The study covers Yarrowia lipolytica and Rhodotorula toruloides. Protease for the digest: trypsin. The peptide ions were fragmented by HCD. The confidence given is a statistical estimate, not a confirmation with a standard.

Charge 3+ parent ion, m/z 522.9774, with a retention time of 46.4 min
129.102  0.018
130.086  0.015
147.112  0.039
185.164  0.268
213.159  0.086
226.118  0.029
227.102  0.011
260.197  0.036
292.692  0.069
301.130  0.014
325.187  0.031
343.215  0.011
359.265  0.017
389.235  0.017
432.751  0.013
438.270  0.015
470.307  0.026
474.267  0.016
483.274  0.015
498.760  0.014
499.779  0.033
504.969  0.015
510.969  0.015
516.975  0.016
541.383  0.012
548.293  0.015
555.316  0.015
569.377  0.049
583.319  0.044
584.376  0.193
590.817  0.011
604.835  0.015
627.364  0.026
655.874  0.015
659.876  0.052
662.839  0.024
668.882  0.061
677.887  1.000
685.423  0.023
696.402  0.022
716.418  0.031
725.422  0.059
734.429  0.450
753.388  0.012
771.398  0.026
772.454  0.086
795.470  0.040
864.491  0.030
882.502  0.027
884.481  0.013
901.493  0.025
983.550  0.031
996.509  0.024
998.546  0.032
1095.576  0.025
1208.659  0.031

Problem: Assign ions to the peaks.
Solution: 147.112 -> y1 +K; 260.197 -> y2 +L; 359.265 -> y3 +V; 584.376 -> y5 +PQ; 292.692 -> y5 2+; 685.423 -> y6 +T; 343.215 -> y6 2+; 772.454 -> y7 +S; 901.493 -> y8 +E; 998.546 -> y9 +P; 499.779 -> y9 2+; 627.364 -> y11 2+ +RV; 677.887 -> y12 2+ +T; 734.429 -> y13 2+ +L; 213.159 -> b2 +VL; 470.307 -> b4 +TR; 569.377 -> b5 +V; 795.470 -> b7 +PE; 882.502 -> b8 +S; 983.550 -> b9 +T; 1208.659 -> b11 +PQ; 604.835 -> b11 2+; 129.102 -> y1-H2O; 130.086 -> y1-NH3; 668.882 -> y12-H2O 2+; 725.422 -> y13-H2O 2+; 389.235 -> b7-H2O 2+; 864.491 -> b8-H2O; 432.751 -> b8-H2O 2+; 483.274 -> b9-H2O 2+; 185.164 -> a2; 541.383 -> a5; 516.975 -> precursor-H2O 3+; 226.118 -> int(PQ); 227.102 -> int(PE); 325.187 -> int(PQV); 438.270 -> int(PQVL)

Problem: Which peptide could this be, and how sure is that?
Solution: VLTRVPESTPQVLK
Confidence: firm, 99%